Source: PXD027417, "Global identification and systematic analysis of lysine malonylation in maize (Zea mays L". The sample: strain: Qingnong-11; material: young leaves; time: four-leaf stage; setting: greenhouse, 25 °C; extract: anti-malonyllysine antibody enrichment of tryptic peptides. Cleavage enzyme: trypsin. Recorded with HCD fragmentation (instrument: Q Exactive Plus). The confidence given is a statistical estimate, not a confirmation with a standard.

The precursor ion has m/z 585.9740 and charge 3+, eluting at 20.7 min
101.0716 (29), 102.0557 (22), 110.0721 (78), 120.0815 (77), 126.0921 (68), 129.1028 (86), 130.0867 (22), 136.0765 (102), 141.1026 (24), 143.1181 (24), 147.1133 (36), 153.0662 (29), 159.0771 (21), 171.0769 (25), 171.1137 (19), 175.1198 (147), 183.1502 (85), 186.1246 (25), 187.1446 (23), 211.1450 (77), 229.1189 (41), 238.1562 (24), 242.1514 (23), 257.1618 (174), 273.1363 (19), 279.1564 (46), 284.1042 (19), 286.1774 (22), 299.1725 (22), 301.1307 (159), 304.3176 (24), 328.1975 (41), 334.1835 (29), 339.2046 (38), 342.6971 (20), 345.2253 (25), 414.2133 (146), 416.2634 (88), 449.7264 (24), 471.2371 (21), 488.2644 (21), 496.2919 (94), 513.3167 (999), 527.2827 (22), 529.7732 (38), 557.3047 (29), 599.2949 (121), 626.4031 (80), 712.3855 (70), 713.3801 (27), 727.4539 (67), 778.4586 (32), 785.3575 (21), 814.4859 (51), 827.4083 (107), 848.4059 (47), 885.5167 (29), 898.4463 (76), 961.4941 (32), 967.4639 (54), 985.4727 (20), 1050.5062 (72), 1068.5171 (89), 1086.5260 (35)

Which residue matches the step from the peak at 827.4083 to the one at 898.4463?
The gap comes to 71.0380. The residue that fits is alanine (A), residue mass 71.0371.

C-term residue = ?
Arginine, R.

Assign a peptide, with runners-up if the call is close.
YHIGQIDASTIPAK(+86.00)R
Probability correct: 0.99
Runners-up: none

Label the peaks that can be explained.
101.07 → immonium Q
110.07 → immonium H
136.08 → immonium Y
175.12 → y1
273.14 → a2
279.16 → y4(2+)
299.17 → int(IGQ)
301.13 → b2
414.21 → b3
449.73 → b8(2+)
471.24 → b4
557.30 → y4
599.29 → b5
712.39 → b6
713.38 → b6 M+1
827.41 → b7
898.45 → b8
967.46 → b9-18
985.47 → b9
1068.52 → b10-18
1086.53 → b10